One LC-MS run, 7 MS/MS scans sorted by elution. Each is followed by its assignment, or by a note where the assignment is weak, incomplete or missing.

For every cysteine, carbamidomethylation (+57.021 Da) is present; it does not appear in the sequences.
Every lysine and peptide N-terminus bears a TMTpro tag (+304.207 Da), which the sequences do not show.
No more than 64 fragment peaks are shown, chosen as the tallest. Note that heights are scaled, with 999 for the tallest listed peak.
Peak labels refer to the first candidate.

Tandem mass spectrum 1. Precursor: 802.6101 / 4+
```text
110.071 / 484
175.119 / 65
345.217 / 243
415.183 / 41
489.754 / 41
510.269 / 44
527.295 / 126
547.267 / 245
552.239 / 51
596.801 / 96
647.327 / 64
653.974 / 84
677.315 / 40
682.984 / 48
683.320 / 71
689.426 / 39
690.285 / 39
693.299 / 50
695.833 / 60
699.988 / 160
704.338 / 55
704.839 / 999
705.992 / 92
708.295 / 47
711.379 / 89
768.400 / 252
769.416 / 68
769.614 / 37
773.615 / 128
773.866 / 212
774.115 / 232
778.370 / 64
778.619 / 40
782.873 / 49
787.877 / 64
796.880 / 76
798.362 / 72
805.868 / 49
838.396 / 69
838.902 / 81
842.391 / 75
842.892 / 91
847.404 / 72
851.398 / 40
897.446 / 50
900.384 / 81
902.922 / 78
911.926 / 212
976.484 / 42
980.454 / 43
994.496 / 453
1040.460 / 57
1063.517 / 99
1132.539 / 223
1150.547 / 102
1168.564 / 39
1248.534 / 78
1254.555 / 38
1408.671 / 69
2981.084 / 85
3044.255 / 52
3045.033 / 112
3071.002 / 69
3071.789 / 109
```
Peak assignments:
y1 +R	175.119
y5	527.295
y7 +PS	711.379
y8 +G	768.400
y9 +E	897.446
y10 +P	994.496
y12 +SS(+79.97)	1248.534
y13++ +H	693.299
y17++	900.384
b3 +RLD	689.426
b3++	345.217
b5++ +CE	489.754
b6++ +D	547.267
b7++ +V	596.801
b8++ +T	647.327
b9 +D	1408.671
b9++	704.839
b11++ +PS	796.880
b12++ +T	847.404
b13++ +E	911.926
b14++ +H	980.454
b14+++	653.974
b15+++ +S	682.984
y5-NH3	510.269
y10-H2O	976.484
y11-H3PO4	1063.517
y12-H3PO4	1150.547
y17-H3PO4++	851.398
b9-H2O++	695.833
b11-H2O++	787.877
b12-H2O++	838.396
b13-H2O++	902.922
parent-NH3++++	798.362
PSTE internal	415.183
PSTEH internal	552.239
immonium H	110.071
b15+++ iso1	683.320
b12-H2O++ iso1	838.902
Peptide: RLDCEDVTDPSTEHSS(+79.97)PEGPSPGPTR
Est. probability: 0.98
Bond coverage: 17 of 25
Protein match: Transmembrane protein 200C (Tmem200c, J3QK46)

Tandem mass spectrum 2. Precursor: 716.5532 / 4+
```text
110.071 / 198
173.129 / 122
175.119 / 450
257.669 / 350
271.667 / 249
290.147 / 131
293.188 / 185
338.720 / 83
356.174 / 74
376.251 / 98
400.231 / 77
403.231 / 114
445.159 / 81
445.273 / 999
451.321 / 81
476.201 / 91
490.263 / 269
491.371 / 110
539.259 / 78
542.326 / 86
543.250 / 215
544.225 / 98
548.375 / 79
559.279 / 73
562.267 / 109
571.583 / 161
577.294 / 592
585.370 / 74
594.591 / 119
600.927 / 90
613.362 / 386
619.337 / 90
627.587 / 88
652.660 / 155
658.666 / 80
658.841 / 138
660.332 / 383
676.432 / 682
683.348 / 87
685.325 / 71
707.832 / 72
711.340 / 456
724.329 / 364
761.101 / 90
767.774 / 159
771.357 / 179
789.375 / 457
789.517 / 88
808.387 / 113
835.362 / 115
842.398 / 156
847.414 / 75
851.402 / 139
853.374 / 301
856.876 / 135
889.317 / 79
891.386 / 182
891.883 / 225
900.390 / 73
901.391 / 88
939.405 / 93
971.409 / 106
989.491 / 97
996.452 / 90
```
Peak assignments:
y1 +R	175.119
y2 +D	290.147
y3 +L	403.231
y4 +S	490.263
y5 +S	577.294
y6 +M(+15.99)	724.329
y7 +E	853.374
b1 +A	376.251
b2 +S(+79.97)	543.250
b4 +PA	711.340
b11++	707.832
y5-H2O	559.279
y6-CH4SO	660.332
y7-CH4SO	789.375
y7-H2O	835.362
y9-CH4SO	989.491
y19-H3PO4++	971.409
b2-H3PO4	445.273
b3-H3PO4	542.326
b4-H3PO4	613.362
b11-H3PO4++	658.841
b15-H3PO4++	856.876
b16-H3PO4++	900.390
a4	683.348
immonium H	110.071
Peptide: AS(+79.97)PALGSGHHDGS(+79.97)GDSLEM(+15.99)SSLDR
Est. probability: 0.65
Close rivals: AS(+79.97)PALGSGHHDGSGDS(+79.97)LEM(+15.99)SSLDR, probability 0.15; AS(+79.97)PALGS(+79.97)GHHDGSGDSLEM(+15.99)SSLDR, probability 0.15
The doubt is over which residue is modified.

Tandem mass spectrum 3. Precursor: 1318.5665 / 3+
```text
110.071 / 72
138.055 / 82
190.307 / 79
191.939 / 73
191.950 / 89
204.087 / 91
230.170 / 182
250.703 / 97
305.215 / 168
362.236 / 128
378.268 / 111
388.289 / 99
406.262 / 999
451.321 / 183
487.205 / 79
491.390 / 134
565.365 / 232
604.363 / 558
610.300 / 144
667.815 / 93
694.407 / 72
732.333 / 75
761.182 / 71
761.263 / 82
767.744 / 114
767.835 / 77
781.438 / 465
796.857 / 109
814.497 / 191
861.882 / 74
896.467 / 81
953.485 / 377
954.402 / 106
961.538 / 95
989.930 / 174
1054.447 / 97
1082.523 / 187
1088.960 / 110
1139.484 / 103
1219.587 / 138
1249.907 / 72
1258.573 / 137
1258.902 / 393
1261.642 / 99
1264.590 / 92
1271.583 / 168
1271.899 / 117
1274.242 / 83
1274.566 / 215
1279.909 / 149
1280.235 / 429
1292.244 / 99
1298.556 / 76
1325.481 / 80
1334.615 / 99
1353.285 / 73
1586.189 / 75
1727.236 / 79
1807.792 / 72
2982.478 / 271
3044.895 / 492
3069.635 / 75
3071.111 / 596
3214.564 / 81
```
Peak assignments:
y1 +K	451.321
y2 +N	565.365
y3 +E	694.407
y4 +S	781.438
y5 +D	896.467
y6 +G	953.485
y7 +E	1082.523
y8 +H	1219.587
y8++	610.300
y9 +D	1334.615
y9++	667.815
y10++ +E	732.333
y11++ +E	796.857
y14++ +GEE	954.402
y15++ +A	989.930
y16++ +E	1054.447
b1 +T	406.262
b3 +PT	604.363
b5 +PL	814.497
b6 +M(+15.99)	961.538
b9 +AND	1261.642
y17-H3PO4++	1088.960
y18-H3PO4++	1139.484
a1	378.268
immonium H	110.071
intact tag	305.215
Peptide: TPTPLM(+15.99)ANDSTETS(+79.97)EAGEEEEDHEGDSENK
Est. probability: 0.90
Close rivals: TPTPLM(+15.99)ANDSTET(+79.97)SEAGEEEEDHEGDSENK, probability 0.05
The doubt is over which residue is modified.
Bond coverage: 19 of 29

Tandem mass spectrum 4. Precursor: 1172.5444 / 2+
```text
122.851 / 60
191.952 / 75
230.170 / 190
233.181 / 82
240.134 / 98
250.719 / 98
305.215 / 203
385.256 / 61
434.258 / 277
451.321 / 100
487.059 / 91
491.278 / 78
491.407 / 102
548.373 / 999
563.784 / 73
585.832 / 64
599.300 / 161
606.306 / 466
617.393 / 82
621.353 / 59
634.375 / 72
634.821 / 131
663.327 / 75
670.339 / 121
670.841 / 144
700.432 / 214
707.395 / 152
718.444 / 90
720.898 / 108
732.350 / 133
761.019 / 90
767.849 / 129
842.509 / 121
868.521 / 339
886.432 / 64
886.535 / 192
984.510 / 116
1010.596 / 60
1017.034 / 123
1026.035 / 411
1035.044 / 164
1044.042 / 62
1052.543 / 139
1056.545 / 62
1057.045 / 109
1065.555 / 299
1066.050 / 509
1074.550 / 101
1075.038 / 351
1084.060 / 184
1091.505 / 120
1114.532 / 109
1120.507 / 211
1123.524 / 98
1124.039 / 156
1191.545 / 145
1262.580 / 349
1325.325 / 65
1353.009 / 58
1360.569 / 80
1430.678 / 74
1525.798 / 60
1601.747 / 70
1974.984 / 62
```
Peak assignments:
y1 +K	451.321
y2 +P	548.373
y6	984.510
b1 +E	434.258
b2 +G	491.278
b3 +D	606.306
b4 +G	663.327
b11	1360.569
y3-H3PO4	617.393
y4-H3PO4	718.444
y6-H3PO4	886.535
b5-H3PO4	732.350
b9-H3PO4	1120.507
b10-H3PO4	1191.545
b11-H3PO4	1262.580
b13-H3PO4	1430.678
AAP internal	240.134
intact tag	305.215
Peptide: EGDGS(+79.97)ATTDAAPATS(+79.97)PK
Est. probability: 0.75
Close rivals: EGDGSATT(+79.97)DAAPATS(+79.97)PK, probability 0.10; EGDGSAT(+79.97)TDAAPATS(+79.97)PK, probability 0.10
The doubt is over which residue is modified.
Protein match: Neuromodulin (Gap43, P06837)

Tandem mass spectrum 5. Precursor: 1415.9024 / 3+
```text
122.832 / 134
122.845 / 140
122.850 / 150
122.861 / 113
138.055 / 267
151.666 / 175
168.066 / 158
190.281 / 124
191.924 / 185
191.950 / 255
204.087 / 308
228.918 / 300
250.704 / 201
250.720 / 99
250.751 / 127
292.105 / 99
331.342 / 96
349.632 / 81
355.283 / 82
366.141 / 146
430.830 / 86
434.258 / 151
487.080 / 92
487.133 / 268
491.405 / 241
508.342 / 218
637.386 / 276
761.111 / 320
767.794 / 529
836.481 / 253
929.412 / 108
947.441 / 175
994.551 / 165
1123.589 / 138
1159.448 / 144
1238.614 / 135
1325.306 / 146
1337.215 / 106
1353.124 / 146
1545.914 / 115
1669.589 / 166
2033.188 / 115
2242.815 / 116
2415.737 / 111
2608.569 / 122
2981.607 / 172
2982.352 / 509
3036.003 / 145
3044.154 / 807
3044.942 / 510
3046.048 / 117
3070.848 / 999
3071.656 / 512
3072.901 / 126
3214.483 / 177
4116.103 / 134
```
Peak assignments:
y2 +GK	508.342
y3 +E	637.386
y5 +AQ	836.481
y7 +GT	994.551
y8 +E	1123.589
y9 +D	1238.614
b1 +E	434.258
b8-H3PO4	947.441
Peptide: EGGGDS(+79.97)SASS(+79.97)PTEEEQEQGEM(+15.99)SACSDEGTAQEGK
Est. probability: 0.15
Close rivals: EGGGDSS(+79.97)ASS(+79.97)PTEEEQEQGEM(+15.99)SACSDEGTAQEGK, probability 0.15
The doubt is over which residue is modified.

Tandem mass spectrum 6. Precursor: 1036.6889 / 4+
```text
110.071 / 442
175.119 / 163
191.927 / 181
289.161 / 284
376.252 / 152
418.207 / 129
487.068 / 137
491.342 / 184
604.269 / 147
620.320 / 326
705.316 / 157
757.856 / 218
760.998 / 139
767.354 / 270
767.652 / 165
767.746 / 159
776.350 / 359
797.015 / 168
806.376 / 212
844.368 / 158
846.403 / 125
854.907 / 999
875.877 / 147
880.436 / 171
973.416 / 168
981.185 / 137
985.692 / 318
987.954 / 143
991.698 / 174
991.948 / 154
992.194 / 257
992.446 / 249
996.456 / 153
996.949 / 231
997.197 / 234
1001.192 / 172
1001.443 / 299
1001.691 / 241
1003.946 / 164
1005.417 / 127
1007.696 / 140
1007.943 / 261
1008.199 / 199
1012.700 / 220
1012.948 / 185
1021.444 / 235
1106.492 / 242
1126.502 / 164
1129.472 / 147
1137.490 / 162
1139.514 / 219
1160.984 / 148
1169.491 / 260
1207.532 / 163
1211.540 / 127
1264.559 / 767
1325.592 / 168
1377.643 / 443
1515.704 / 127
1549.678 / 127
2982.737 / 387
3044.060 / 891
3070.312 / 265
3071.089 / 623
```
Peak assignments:
y1 +R	175.119
y2 +N	289.161
y3 +E	418.207
y5 +GE	604.269
y6 +T	705.316
y7 +A	776.350
y10 +CGL	1106.492
y11 +T	1207.532
y12 +G	1264.559
y13 +L	1377.643
y14++ +H	757.856
y15++ +P	806.376
y16++ +P	854.907
y24+++	844.368
b1 +A	376.252
b3 +ED	620.320
b4 +M(+15.99)	767.354
b5 +L	880.436
b8 +SED	1211.540
b13++	875.877
b16++ +GSD	1005.417
y16-NH3++	846.403
b12-CH4SO	1549.678
b20-H3PO4++	1169.491
immonium H	110.071
Peptide: AEDM(+15.99)LSEDTDADHGSDTGTS(+79.97)PPHLGTCGLATGEENR
Est. probability: 0.80
Close rivals: AEDM(+15.99)LSEDTDADHGSDT(+79.97)GTSPPHLGTCGLATGEENR, probability 0.05; AEDM(+15.99)LSEDTDADHGSDTGT(+79.97)SPPHLGTCGLATGEENR, probability 0.05
The doubt is over which residue is modified.
Protein match: Serine/threonine-protein kinase WNK2 (Wnk2, Q3UH66)

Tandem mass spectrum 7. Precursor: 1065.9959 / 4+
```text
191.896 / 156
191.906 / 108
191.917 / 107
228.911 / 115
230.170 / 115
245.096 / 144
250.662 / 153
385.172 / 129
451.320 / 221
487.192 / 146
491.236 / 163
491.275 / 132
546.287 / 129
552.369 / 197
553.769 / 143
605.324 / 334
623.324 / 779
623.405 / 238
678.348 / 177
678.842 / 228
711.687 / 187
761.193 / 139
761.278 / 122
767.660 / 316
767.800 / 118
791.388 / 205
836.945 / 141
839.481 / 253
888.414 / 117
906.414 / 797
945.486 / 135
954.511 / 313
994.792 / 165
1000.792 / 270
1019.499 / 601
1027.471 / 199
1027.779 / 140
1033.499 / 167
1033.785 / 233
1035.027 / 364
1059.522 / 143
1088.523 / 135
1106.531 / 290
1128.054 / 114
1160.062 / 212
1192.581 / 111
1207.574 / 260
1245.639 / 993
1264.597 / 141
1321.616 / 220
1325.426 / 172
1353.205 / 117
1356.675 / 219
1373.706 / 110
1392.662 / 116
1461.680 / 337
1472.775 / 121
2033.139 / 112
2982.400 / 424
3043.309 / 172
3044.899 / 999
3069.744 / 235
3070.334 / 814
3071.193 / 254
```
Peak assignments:
y1 +K	451.320
y2 +T	552.369
y3 +A	623.405
y5 +SE	839.481
y6 +D	954.511
y7++ +H	546.287
y9 +PG	1245.639
y9++	623.324
y10 +Q	1373.706
y11 +V	1472.775
y13++ +SL	836.945
y17+++	711.687
y19++ +GE	1160.062
y10-NH3	1356.675
y10-H2O++	678.348
y10-NH3++	678.842
y19-CH4SO++	1128.054
b8-NH3	1088.523
PSAE internal	385.172
Peptide: GQNGEDLSTGGAS(+79.97)PSAEGEPM(+15.99)SESLVQPGHDSEATK
Est. probability: 0.35
Close rivals: GQNGEDLSTGGASPS(+79.97)AEGEPM(+15.99)SESLVQPGHDSEATK, probability 0.30; GQNGEDLS(+79.97)TGGASPSAEGEPM(+15.99)SESLVQPGHDSEATK, probability 0.15; GQNGEDLST(+79.97)GGASPSAEGEPM(+15.99)SESLVQPGHDSEATK, probability 0.05
The doubt is over which residue is modified.
Protein match: Protein HEXIM1 (Hexim1, Q8R409)

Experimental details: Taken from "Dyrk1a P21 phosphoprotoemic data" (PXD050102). Source species: Mus musculus. Experimental condition: material: whole brain; time: postnatal day 21; extract: phosphopeptide immunoaffinity enrichment. Proteolytic enzyme: trypsin. Note that the data were acquired on Orbitrap Fusion with HCD fragmentation.